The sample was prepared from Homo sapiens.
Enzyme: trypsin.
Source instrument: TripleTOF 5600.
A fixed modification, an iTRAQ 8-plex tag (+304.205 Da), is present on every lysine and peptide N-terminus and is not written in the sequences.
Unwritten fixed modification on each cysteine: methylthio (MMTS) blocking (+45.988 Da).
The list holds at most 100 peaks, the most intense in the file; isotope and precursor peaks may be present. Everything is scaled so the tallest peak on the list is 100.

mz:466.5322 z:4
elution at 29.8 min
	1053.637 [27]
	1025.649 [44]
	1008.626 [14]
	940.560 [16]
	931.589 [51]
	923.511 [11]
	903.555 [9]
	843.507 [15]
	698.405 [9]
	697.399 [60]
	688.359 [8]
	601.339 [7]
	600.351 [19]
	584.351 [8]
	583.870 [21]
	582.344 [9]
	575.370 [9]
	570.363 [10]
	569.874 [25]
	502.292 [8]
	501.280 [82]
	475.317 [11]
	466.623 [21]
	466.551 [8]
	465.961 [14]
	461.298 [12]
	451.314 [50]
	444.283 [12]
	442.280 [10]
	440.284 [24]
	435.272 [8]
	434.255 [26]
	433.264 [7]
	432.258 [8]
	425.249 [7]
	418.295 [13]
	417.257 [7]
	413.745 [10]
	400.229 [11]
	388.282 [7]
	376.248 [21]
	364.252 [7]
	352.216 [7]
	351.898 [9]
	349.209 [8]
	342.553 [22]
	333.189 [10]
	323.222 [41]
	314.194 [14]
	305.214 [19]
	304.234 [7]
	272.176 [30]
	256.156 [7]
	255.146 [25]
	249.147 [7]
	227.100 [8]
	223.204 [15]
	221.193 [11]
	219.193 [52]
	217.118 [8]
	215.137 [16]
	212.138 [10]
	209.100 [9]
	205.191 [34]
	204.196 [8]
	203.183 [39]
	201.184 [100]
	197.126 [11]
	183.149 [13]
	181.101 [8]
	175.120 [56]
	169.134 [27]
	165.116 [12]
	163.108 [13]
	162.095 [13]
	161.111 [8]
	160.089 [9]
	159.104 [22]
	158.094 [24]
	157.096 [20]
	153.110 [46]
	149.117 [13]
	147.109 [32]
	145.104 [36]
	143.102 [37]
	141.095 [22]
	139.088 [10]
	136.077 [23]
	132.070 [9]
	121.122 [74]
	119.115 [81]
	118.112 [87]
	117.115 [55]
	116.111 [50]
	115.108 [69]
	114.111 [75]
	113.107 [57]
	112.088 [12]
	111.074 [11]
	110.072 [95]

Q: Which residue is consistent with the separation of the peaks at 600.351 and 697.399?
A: Measured gap 97.048 versus residue mass 97.053: a match to proline (P).

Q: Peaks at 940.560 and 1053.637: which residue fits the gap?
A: The separation is 113.077, consistent with leucine or isoleucine (L/I) at residue mass 113.084.

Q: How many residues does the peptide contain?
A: The peptide is 13 residues long.

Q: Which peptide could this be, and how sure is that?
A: RRPEPIIPVTQPR
Confidence: very likely

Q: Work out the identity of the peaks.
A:
- y1, 175.120
- y2, 272.176
- y3, 400.229
- y4, 501.280
- y5, 600.351
- y6, 697.399
- y6^2, 349.209
- b4, 843.507
- b5, 940.560
- b5^3, 314.194
- b6, 1053.637
- b7^2, 583.870
- y1-17, 158.094
- y2-17, 255.146
- y5-18, 582.344
- y9-17^2, 502.292
- b4-17^2, 413.745
- a6, 1025.649
- R-17 immonium, 112.088
- whole tag, 305.214
- tag reporter, 113.107
- tag reporter, 114.111
- tag reporter, 115.108
- tag reporter, 116.111
- tag reporter, 117.115
- tag reporter, 118.112
- tag reporter, 119.115
- tag reporter, 121.122
- y6+i, 698.405

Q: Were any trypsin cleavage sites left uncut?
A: The sequence shows 1: after R1.